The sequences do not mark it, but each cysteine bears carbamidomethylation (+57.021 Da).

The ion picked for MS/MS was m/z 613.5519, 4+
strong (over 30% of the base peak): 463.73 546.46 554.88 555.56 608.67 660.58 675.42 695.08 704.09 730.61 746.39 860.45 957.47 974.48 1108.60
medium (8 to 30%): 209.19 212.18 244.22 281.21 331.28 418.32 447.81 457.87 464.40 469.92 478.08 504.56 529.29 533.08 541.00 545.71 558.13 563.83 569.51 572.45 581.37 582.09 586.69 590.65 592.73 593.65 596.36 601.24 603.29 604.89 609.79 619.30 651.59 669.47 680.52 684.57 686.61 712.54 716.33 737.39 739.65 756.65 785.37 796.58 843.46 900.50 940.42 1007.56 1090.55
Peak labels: 209.19 b2, 244.22 y2, 331.28 y3, 418.32 y4, 447.81 b8²⁺, 504.56 b9²⁺, 529.29 y5-NH3, 546.46 y5, 554.88 b10²⁺, 603.29 b11²⁺, 660.58 b12²⁺, 675.42 y6, 695.08 b13-H2O²⁺, 704.09 b13²⁺, 730.61 b14-H2O²⁺, 739.65 b14²⁺, 746.39 y7, 796.58 b15²⁺, 843.46 y8-NH3, 860.45 y8, 900.50 y17²⁺, 957.47 y9-NH3, 974.48 y9, 1007.56 b9, 1108.60 b10
Rank 1: AHADTRIELTPNSANNAEQSSPK
Probability: 0.99
Alternatives: none found
PTMs: none | Formula: C100H163N33O39 | Precursor error: -0.0 ppm | Bonds covered: 16 of 22 | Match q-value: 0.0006 | Protein: Protein NDRG1 isoform X1 (NDRG1, A0ABM5GCS0) | Species: Pogona vitticeps | Residues the ladder does not order: A1-H2, A3-R6, I7-E8, P22-K23

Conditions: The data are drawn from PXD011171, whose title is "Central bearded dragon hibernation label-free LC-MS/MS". Organism of origin: Pogona vitticeps. The digestion used trypsin. The instrument used was Orbitrap Fusion Lumos. Fragments were measured at unit resolution, so match them within 0.5 m/z.